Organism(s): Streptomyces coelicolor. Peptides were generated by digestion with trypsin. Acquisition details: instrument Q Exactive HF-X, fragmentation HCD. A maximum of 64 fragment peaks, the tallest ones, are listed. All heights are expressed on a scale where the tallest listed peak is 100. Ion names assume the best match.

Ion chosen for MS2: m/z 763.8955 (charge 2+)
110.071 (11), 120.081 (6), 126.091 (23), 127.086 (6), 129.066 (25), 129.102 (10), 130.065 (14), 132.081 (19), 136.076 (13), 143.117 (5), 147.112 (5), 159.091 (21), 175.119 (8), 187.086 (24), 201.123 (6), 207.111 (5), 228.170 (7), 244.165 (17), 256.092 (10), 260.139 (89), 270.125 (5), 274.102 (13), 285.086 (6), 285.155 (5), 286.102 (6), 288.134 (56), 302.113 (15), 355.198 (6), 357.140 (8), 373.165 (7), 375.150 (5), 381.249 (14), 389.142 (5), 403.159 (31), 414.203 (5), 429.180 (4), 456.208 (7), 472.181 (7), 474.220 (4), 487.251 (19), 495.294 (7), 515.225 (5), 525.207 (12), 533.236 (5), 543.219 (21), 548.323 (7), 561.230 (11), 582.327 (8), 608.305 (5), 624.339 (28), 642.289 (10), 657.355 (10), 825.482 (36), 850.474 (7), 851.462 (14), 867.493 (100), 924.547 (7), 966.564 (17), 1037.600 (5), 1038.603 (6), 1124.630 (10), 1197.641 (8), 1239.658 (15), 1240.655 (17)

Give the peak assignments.
ion	m/z
imm. K(ac)-NH3	126.091
y1-H2O	129.102
imm. K(ac)	143.117
y1	147.112
imm. W	159.091
y2	244.165
internal DSA-H2O	256.092
a2	260.139
b2-H2O	270.125
internal DSA	274.102
internal K(ac)N	285.155
b2	288.134
internal WD	302.113
y3-H2O	355.198
internal PLK(ac)	381.249
internal WDS	389.142
b3	403.159
b4-H2O	472.181
y4	487.251
internal PLK(ac)N	495.294
a5	533.236
b5-H2O	543.219
b5	561.230
internal PLK(ac)NE	624.339
b6-H2O	642.289
y5	657.355
y7	867.493
y8	966.564
y9	1037.600
y9 iso1	1038.603
y10	1124.630
y11	1239.658
y11 iso1	1240.655

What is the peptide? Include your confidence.
TWDSAVPLK(ac)NEPK
Probability: 0.99

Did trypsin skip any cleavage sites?
There are none.

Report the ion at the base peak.
It is y7 at m/z 867.493: the last 7 residues (PLKNEPK), charge 1+.